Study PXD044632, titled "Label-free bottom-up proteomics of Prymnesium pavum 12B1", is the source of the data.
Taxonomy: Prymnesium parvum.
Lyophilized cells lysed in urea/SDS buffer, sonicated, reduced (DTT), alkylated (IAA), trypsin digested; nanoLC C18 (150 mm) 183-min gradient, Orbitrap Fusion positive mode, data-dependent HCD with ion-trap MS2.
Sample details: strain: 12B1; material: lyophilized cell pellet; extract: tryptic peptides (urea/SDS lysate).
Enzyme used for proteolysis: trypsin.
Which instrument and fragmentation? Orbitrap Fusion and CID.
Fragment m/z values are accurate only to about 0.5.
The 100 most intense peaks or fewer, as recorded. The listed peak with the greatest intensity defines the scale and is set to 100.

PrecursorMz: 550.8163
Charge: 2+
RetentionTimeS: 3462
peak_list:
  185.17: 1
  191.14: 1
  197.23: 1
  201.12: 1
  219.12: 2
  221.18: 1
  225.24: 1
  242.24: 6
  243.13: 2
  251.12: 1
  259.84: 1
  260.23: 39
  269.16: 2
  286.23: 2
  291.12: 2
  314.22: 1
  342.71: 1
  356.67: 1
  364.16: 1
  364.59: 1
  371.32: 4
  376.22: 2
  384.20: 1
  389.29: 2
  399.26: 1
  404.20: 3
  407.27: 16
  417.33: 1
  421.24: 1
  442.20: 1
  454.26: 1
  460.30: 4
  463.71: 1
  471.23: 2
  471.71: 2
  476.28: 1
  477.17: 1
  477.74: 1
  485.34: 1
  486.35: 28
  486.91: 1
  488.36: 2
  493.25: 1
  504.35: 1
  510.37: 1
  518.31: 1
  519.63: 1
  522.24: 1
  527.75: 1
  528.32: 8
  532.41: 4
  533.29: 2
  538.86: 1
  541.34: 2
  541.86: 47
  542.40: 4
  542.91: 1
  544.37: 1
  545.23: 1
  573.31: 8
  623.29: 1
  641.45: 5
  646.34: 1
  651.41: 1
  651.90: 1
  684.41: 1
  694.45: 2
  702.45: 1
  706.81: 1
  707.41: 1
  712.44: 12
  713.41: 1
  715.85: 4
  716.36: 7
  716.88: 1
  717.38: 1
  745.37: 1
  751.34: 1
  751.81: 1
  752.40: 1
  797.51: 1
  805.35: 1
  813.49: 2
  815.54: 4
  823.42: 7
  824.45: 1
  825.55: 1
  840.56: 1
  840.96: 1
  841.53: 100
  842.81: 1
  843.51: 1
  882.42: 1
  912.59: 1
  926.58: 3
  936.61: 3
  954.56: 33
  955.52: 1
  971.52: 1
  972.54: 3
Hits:
- ERLELAELK, 99%
Modified residues: none | Monoisotopic mass: 1099.6237 Da | Bonds covered: 7 of 8 | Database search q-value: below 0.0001 | Species: Prymnesium parvum | Precursor neutral mass: 1099.618 Da
Assignments: 242.24 y2-H2O; 260.23 y2; 286.23 b2; 389.29 y3; 460.30 y4; 486.35 y8(2+); 528.32 b4; 541.86 p-H2O(2+); 573.31 y5; 641.45 b5; 712.44 b6; 713.41 b6+i; 813.49 a7; 815.54 y7; 823.42 b7-H2O; 841.53 b7; 926.58 a8; 936.61 b8-H2O; 954.56 b8; 955.52 b8+i